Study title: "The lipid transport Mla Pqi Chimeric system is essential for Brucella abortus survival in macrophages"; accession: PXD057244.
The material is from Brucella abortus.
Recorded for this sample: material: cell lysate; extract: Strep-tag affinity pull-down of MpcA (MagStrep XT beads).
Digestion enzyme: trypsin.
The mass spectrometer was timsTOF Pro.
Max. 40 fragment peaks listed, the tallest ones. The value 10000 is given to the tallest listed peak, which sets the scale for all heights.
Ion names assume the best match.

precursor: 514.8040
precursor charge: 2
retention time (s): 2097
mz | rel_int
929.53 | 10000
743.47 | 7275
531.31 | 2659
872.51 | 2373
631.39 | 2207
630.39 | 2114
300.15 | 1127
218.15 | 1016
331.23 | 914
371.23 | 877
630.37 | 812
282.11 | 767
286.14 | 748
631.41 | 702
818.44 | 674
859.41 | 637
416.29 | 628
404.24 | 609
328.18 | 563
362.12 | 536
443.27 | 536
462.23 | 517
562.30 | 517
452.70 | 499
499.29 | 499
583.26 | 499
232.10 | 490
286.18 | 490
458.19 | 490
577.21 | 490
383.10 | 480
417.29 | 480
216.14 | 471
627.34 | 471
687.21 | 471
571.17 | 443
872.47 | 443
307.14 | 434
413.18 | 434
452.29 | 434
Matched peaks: [(929.53, "y9"), (743.47, "y7"), (531.31, "y5"), (872.51, "y8"), (630.39, "y6"), (300.15, "int GEL"), (286.14, "b3"), (416.29, "y4"), (286.18, "y3-NH3")]
Likeliest peptide: VGELVDLGVK
Confidence in the match: secure, 99%
Modified residues: none; Molecular formula: C46H81N11O15; Theoretical neutral mass: 1027.5914 Da; Error: +2.0 ppm; Intensity explained: 59%; Backbone bonds with an ion: 6 of 9; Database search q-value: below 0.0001; Protein's organism: Brucella abortus; Residues the ladder does not order: L7-K10